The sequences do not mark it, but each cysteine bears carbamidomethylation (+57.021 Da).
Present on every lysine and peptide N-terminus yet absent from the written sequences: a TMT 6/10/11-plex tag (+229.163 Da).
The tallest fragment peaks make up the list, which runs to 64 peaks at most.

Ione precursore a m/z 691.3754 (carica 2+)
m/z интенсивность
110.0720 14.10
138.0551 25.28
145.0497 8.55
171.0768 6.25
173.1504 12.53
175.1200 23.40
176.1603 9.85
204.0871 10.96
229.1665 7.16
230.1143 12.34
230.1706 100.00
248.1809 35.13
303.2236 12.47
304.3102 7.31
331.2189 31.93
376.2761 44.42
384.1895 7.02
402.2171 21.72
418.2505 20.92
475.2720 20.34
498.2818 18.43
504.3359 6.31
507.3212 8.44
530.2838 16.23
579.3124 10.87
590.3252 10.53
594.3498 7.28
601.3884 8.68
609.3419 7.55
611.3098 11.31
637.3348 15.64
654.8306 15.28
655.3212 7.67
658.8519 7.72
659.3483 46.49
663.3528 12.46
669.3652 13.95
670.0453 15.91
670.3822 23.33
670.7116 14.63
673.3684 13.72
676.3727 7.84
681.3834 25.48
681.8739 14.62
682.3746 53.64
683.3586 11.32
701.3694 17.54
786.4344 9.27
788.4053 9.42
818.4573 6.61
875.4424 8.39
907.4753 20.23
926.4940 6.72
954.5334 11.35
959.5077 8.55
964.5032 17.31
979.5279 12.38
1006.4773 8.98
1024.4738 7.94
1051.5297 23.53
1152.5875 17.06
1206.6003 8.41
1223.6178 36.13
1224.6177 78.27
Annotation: 376.2761 [y1], 507.3212 [y2], 594.3498 [y3], 681.3834 [y4], 907.4753 [y6], 964.5032 [y7], 1051.5297 [y8], 331.2189 [b1], 418.2505 [b2], 475.2720 [b3], 701.3694 [b5], 788.4053 [b6], 875.4424 [b7], 1006.4773 [b8], 683.3586 [b5-H2O], 303.2236 [a1], 682.3746 [precursor-H2O^2+], 230.1706 [cleaved tag]
Top hit: TSGPESSMK, almost certain, 99%
Formula: C52[13C]8H102N12[15N]2O20S
Calculated mass: 1380.7325 Da
Bonds covered: 7 of 8
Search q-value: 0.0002
Organism: Rattus norvegicus

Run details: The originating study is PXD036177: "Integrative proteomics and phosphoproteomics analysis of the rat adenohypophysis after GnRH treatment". Source species: Rattus norvegicus. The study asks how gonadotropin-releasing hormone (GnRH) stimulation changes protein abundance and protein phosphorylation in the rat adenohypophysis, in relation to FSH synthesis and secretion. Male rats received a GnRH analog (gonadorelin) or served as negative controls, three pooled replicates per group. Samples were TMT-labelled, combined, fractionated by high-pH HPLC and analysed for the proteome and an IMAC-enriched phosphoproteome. Digestion enzyme: trypsin. How were the spectra acquired? On Q Exactive HF, using HCD.